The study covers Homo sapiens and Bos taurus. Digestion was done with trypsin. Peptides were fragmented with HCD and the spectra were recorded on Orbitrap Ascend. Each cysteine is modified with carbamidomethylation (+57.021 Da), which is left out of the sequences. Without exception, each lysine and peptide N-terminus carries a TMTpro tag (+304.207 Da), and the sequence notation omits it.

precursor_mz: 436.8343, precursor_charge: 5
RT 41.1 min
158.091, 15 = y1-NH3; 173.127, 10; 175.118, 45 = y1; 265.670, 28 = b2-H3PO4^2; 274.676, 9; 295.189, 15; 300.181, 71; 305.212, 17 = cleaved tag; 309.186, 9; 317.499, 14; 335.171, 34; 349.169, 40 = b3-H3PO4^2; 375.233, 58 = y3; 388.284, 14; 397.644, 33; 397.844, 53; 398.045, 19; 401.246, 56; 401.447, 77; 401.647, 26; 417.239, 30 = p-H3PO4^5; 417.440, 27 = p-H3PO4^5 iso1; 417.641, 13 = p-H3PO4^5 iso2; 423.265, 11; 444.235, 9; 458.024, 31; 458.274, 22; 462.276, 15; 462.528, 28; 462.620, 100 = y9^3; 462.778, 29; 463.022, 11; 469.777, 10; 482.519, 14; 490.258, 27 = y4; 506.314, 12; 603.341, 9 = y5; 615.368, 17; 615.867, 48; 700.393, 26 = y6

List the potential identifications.
1. S(+79.97)RS(+79.97)PRKPIDSLR, 0.99

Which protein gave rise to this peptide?
Serine/arginine repetitive matrix protein 2 (SRRM2, Q9UQ35, Homo sapiens), residues 2675 to 2686 (other genes whose proteins hold it: 1).

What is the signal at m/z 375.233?
The identity of the m/z 375.233 peak is y3: the last 3 residues (SLR), charge 1+.